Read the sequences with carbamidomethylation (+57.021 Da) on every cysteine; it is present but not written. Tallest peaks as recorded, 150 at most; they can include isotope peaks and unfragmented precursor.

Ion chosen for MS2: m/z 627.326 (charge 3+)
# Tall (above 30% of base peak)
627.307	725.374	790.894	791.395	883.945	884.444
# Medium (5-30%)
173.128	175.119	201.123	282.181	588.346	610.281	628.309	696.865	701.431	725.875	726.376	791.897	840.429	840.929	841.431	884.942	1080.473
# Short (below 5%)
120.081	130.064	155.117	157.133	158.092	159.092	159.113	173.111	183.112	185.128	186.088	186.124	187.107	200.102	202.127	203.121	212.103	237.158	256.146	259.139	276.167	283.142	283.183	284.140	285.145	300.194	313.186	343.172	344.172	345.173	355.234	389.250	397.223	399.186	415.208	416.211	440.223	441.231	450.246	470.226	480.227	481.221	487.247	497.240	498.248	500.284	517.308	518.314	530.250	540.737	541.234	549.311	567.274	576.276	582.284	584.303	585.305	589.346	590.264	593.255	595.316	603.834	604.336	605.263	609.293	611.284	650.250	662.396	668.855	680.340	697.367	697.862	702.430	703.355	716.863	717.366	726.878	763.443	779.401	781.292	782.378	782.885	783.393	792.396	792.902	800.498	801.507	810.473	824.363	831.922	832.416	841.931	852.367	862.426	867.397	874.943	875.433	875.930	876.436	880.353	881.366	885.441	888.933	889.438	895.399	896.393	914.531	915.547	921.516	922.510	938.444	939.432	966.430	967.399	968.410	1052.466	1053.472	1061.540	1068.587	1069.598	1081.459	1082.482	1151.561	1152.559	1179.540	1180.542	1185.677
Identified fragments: 157.133 is int(LA-CO), 158.092 is y1-NH3, 159.113 is int(SV-CO), 173.128 is a2, 175.119 is y1, 183.112 is b2-H2O, 185.128 is int(LA), 186.088 is int(AN), 186.124 is y3-H2O²⁺, 187.107 is int(SV), 200.102 is int(QA), 201.123 is b2, 202.127 is b2+i, 259.139 is y2-NH3, 276.167 is y2, 282.181 is b3-H2O, 283.183 is b3-H2O+i, 300.194 is b3, 313.186 is int(LAQ), 389.250 is y3, 500.284 is y4-NH3, 517.308 is y4, 518.314 is y4+i, 588.346 is y5, 589.346 is y5+i, 696.865 is y13²⁺, 697.367 is y13²⁺+i, 697.862 is y13²⁺+2i, 701.431 is y6, 702.430 is y6+i, 716.863 is y14-NH3²⁺, 717.366 is y14-NH3²⁺+i, 725.374 is y14²⁺, 725.875 is y14²⁺+i, 726.376 is y14²⁺+2i, 726.878 is y14²⁺+3i, 782.378 is y15-NH3²⁺, 782.885 is y15-NH3²⁺+i, 783.393 is y15-NH3²⁺+2i, 790.894 is y15²⁺, 791.395 is y15²⁺+i, 791.897 is y15²⁺+2i, 792.396 is y15²⁺+3i, 800.498 is y7, 801.507 is y7+i, 824.363 is b8, 831.922 is y16-NH3²⁺, 832.416 is y16-NH3²⁺+i, 840.429 is y16²⁺, 840.929 is y16²⁺+i, 841.431 is y16²⁺+2i, 841.931 is y16²⁺+3i, 867.397 is a9, 874.943 is y17-H2O²⁺, 875.433 is y17-NH3²⁺, 875.930 is y17-NH3²⁺+i, 876.436 is y17-NH3²⁺+2i, 883.945 is y17²⁺, 884.444 is y17²⁺+i, 884.942 is y17²⁺+2i, 885.441 is y17²⁺+3i, 895.399 is b9, 966.430 is b10, 1080.473 is b11, 1179.540 is b12, 1180.542 is b12+i
Peptide: ISVMGGEQAANVLAQITR plus a sodium ion in place of a proton (+21.982 Da), site not determined 90%
Protein: Propionyl CoA carboxylase beta subunit (lpg1827, Q5ZUH1)

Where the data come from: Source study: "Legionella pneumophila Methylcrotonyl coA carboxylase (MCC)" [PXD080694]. The study's record names Legionella pneumophila subsp. pneumophila and Legionella pneumophila subsp. pneumophila str. Philadelphia 1. Sample details: strain: Philadelphia 1 (ATCC 33152); extract: StrepXT affinity purification, SDS-PAGE gel band. Proteolysis was carried out with trypsin. Acquisition was done on Orbitrap Exploris 240.